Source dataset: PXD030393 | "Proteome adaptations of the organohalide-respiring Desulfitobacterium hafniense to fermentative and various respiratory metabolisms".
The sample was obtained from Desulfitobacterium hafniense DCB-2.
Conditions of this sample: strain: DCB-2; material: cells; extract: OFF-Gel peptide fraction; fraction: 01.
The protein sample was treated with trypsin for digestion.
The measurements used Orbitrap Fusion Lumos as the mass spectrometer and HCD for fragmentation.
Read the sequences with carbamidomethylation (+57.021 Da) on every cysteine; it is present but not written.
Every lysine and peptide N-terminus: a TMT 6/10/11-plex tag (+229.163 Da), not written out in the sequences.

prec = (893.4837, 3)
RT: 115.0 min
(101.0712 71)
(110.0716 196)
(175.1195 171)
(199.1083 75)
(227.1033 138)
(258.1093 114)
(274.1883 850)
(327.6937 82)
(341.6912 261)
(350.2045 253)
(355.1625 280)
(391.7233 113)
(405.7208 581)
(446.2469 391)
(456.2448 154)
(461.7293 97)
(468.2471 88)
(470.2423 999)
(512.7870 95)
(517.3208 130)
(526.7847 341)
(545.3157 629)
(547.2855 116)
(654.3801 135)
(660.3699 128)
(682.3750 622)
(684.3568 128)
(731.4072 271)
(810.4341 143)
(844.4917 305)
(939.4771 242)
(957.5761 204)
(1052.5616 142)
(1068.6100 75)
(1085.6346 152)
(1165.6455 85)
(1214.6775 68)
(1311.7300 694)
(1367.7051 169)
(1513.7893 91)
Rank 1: SEVHQELLSDPEQLLAIASDVR
Match confidence: confident, 99%
Elemental formula: C113[13C]4H193N30[15N]O40
Intensity explained: 93%
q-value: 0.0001
Protein: Molybdopterin-guanine dinucleotide biosynthesis protein B (Dhaf_4097, B8FTL4)
Taxon: Desulfitobacterium hafniense
Neutral mass: 2677.429 Da
Annotation:
(101.0712 71) Imm-Q
(110.0716 196) Imm-H
(175.1195 171) y1
(199.1083 75) internal-PE-CO
(227.1033 138) internal-PE
(258.1093 114) internal-QE
(274.1883 850) y2
(327.6937 82) ?
(341.6912 261) b4++
(350.2045 253) ?
(355.1625 280) internal-PEQ
(391.7233 113) ?
(405.7208 581) b5++
(446.2469 391) b2
(456.2448 154) ?
(461.7293 97) b6-NH3++
(468.2471 88) internal-PEQL
(470.2423 999) b6++
(512.7870 95) ?
(517.3208 130) a3
(526.7847 341) b7++
(545.3157 629) b3
(547.2855 116) y5
(654.3801 135) a4
(660.3699 128) y6
(682.3750 622) b4
(684.3568 128) b10++
(731.4072 271) y7
(810.4341 143) b5
(844.4917 305) y8
(939.4771 242) b6
(957.5761 204) y9
(1052.5616 142) b7
(1068.6100 75) y10-NH3
(1085.6346 152) y10
(1165.6455 85) b8
(1214.6775 68) y11
(1311.7300 694) y12
(1367.7051 169) b10
(1513.7893 91) y14